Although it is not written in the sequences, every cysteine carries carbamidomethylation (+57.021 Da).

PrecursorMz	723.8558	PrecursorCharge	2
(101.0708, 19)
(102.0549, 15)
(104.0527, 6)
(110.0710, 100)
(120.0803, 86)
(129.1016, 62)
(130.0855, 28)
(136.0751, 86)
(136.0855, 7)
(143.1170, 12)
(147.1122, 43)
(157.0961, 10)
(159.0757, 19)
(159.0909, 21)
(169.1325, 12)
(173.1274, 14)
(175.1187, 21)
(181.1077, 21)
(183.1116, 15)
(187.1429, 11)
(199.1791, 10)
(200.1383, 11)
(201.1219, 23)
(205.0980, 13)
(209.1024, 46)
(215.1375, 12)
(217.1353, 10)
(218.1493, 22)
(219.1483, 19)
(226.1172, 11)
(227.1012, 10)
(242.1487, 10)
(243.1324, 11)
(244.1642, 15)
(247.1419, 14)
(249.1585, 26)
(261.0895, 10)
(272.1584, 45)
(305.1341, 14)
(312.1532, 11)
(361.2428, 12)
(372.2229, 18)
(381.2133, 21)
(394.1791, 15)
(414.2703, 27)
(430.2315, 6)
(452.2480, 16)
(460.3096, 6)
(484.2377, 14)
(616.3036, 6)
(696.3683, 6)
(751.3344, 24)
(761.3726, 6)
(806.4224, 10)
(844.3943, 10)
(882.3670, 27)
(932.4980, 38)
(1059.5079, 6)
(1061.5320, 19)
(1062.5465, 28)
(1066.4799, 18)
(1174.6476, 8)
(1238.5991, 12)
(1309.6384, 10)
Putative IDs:
1) HANAIEDMLAYAK | 0.99
Modified residues: none
Calculated mass: 1445.6973 Da
Bond coverage: 9 of 12
Protein match: PSMD1 (MEDL_53871, A0A8S3UG90)
Explained peaks: E immonium (102.05), M immonium (104.05), H immonium (110.07), y1-18 (129.10), y1-17 (130.09), Y immonium (136.08), y1 (147.11), a2 (181.11), y2-18 (200.14), y2-17 (201.12), b2 (209.10), int IE-28 (215.14), y2 (218.15), int IE (243.13), b3-18 (305.13), y3 (381.21), b4 (394.18), y4 (452.25), y6 (696.37), b7 (751.33), b8 (882.37), b10 (1066.48), y11 (1238.60), y12 (1309.64)

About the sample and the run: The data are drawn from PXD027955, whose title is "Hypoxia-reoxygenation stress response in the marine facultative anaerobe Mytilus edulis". Organism: Mytilus edulis. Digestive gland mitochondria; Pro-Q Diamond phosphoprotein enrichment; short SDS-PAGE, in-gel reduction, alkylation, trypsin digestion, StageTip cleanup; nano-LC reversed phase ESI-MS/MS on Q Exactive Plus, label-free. Experimental condition: material: digestive gland mitochondria; extract: phosphoprotein enrichment; treatment: hypoxia-reoxygenation (10 min anoxia, 15 min reoxygenation). Protease used: trypsin.